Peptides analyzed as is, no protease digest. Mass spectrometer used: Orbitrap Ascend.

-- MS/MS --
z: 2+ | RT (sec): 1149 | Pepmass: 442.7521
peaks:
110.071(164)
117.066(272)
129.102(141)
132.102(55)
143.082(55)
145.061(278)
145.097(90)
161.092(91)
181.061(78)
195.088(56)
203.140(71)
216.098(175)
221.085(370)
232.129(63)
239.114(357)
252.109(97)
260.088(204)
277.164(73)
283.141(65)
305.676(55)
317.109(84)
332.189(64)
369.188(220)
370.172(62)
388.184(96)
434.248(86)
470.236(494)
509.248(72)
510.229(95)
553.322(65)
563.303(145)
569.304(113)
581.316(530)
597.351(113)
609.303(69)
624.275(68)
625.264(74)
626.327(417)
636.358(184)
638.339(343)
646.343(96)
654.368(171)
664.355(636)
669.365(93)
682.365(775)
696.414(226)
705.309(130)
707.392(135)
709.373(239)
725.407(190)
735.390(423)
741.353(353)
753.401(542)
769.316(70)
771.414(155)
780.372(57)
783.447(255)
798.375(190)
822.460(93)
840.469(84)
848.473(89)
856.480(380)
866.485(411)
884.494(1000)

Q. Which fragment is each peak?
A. y1 +L (132.102), y2 +A (203.140), y5 +RHT (597.351), y6 +V (696.414), y7 +S (783.447), b5 (581.316), b6 +T (682.365), b7 +A (753.401), b5-H2O (563.303), b6-H2O (664.355), b7-H2O (735.390), a2 (161.092), a5 (553.322), a6 (654.368), a7 (725.407), precursor (884.494), imm(H) (110.071)

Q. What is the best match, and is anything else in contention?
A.
1. TSVRHTAL [99%]
Looks chimeric with: SGDGVTHNV (2+, m/z 443.21): b2 (145.061), y2 (232.129), b3 (260.088), b4 (317.109), y3 (369.188), y4 (470.236), y5 (569.304), y6 (626.327), y7 (741.353), y8 (798.375)